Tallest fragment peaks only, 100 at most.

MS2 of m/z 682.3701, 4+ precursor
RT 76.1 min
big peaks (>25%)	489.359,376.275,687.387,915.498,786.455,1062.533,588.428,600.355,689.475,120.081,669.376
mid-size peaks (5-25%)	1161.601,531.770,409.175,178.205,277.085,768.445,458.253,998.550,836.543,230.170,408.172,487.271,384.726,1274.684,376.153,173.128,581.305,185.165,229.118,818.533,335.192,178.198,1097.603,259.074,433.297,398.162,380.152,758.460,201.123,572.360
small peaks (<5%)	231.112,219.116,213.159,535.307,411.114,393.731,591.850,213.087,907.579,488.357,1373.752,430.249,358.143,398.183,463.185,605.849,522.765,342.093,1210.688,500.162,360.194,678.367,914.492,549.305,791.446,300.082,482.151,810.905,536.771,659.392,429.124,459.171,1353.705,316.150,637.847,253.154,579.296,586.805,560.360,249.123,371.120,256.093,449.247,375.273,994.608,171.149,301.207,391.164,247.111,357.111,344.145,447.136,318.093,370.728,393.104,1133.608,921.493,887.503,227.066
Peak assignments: {"y1": 376.275, "y2": 489.359, "y3": 588.428, "y4": 689.475, "y5": 836.543, "y6": 907.579, "y7": 994.608, "y10": 1353.705, "b1": 301.207, "b2": 430.249, "b3": 487.271, "b4": 600.355, "b5": 687.387, "b6": 786.455, "b7": 915.498, "b8": 1062.533, "b9": 1161.601, "b10": 1274.684, "b11": 1373.752, "y5-H2O": 818.533, "b5-H2O": 669.376, "b6-H2O": 768.445, "b9-CH4SO": 1097.603, "b10-CH4SO": 1210.688, "a4": 572.360, "a5": 659.392, "a6": 758.460, "a7": 887.503, "a9": 1133.608, "int(IS-CO)": 173.128, "int(VI-CO)": 185.165, "int(IS)": 201.123, "int(VI)": 213.159, "int(M(+15.99)V-CO)": 219.116, "int(VE)": 229.118, "int(FT-H2O)": 231.112, "int(M(+15.99)V)": 247.111, "int(FT)": 249.123, "int(EM(+15.99)-H2O)": 259.074, "int(EM(+15.99))": 277.085, "int(DDS-H2O)": 300.082, "int(SVE)": 316.150, "int(DDS)": 318.093, "int(VED)": 344.145, "int(VEM(+15.99)-H2O)": 358.143, "int(M(+15.99)VI)": 360.194, "int(VEM(+15.99))": 376.153, "int(EDDS)": 447.136, "int(VEDD)": 459.171, "int(SVEM(+15.99))": 463.185, "immonium F": 120.081, "cleaved tag": 230.170}
Putative peptide: (+229.16)-AEGISVEM(+15.99)VIVEDDSAFTVLK(+229.16)
P(correct): 0.99
Elemental formula: C115[13C]8H202N24[15N]2O40S; Calculated mass: 2725.4501 Da; Error: +0.4 ppm; Matched intensity: 75%; Backbone bonds with an ion: 18 of 20; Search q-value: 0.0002

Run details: Species of origin: Mus musculus. Experimental condition: run type: fraction series; material: liver; genotype: Hlcs floxed; time: 24 h fasted; tmt mix: eGFP-injected control and iCre-injected Hlcs liver knockout; fraction: 13. The protein sample was treated with trypsin for digestion. The instrument was Orbitrap Fusion Lumos, and the fragmentation method was HCD.